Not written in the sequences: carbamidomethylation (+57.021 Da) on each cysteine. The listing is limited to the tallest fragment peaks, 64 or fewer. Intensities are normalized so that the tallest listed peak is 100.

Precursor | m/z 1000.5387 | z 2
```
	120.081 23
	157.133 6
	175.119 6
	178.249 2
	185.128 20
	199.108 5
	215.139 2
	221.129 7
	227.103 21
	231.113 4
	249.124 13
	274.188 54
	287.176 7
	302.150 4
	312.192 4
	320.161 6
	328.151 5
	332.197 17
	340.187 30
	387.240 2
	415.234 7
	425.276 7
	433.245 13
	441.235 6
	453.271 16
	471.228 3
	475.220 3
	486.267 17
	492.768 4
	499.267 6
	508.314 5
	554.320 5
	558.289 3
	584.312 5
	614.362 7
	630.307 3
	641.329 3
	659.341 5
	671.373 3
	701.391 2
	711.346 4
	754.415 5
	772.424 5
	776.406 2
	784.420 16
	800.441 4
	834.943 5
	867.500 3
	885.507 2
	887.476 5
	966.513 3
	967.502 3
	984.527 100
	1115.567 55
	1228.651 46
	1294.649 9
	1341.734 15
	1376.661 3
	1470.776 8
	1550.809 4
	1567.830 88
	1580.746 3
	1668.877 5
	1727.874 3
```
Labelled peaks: y1 +R 175.119; y2 +V 274.188; y4 +PD 486.267; y5 +K 614.362; y6 +W 800.441; y7 +S 887.476; y8 +P 984.527; y8^2+ 492.768; y9 +M 1115.567; y9^2+ 558.289; y10 +I 1228.651; y11 +I 1341.734; y11^2+ 671.373; y12 +E 1470.776; y13 +P 1567.830; y13^2+ 784.420; y14 +T 1668.877; y14^2+ 834.943; b2 +LA 185.128; b3 +F 332.197; b4 +T 433.245; b6 +PE 659.341; b7 +I 772.424; b8 +I 885.507; y8-H2O 966.513; y8-NH3 967.502; y13-NH3 1550.809; b4-H2O 415.234; b6-H2O 641.329; b7-H2O 754.415; b8-H2O 867.500; a2 157.133; internal TP 199.108; internal FT-CO 221.129; internal PE 227.103; internal FT-H2O 231.113; internal FT 249.124; internal AFT-H2O 302.150; internal AFT 320.161; internal TPE 328.151; internal PEI 340.187; internal TPEI 441.235; internal PEII 453.271; internal FTPE 475.220; internal PSWK 499.267; internal PEIIM 584.312; internal PSWKPD 711.346; imm. F 120.081
ID: LAFTPEIIMPSWKPDVR - 99%
Error: +1.4 ppm | Explained intensity: 92% | Stretches of unproven order: L1-A2, P14-D15

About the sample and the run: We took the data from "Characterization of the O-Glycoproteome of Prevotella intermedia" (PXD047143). The origin of the sample is Prevotella intermedia ATCC 25611 = DSM 20706. The sample: strain: ATCC 25611. Proteins were digested with trypsin. The experiment used Orbitrap Fusion Lumos as its mass spectrometer.